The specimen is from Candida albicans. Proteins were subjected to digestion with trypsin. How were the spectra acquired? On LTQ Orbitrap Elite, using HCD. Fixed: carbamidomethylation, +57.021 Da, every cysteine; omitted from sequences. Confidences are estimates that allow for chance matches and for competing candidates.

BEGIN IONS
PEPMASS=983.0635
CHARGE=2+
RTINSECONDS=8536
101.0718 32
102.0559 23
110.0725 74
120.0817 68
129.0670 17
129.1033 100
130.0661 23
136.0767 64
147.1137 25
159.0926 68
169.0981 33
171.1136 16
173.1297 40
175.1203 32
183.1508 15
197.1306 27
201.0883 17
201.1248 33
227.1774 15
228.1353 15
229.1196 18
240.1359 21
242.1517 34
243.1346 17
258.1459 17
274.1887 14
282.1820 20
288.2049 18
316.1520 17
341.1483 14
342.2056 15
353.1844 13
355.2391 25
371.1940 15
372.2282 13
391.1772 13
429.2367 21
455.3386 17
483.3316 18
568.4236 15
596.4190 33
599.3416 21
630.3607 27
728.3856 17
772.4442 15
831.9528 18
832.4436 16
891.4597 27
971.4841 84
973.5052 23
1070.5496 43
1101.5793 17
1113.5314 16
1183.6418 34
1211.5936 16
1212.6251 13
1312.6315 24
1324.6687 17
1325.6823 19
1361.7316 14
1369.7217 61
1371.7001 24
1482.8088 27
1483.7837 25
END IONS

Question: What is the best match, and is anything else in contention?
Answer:
  KLGALIWLVPEDINEVR [99%]

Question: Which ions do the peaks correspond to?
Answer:
E immonium	102.0559
W immonium	159.0926
y1	175.1203
internal LGA	242.1517
y2	274.1887
b3-NH3	282.1820
internal LGAL	355.2391
a5	455.3386
b5	483.3316
a6	568.4236
b6	596.4190
y5	630.3607
y8	971.4841
y9	1070.5496
y10	1183.6418
y11	1369.7217
y12	1482.8088

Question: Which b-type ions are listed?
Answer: b5 and b6.

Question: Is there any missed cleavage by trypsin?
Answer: 1 in total, after K1.

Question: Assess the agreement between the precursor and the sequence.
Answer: The computed m/z is 983.0620; the error is therefore +1.5 ppm.

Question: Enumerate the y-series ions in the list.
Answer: y1, y2, y5, y8, y9, y10, y11 and y12.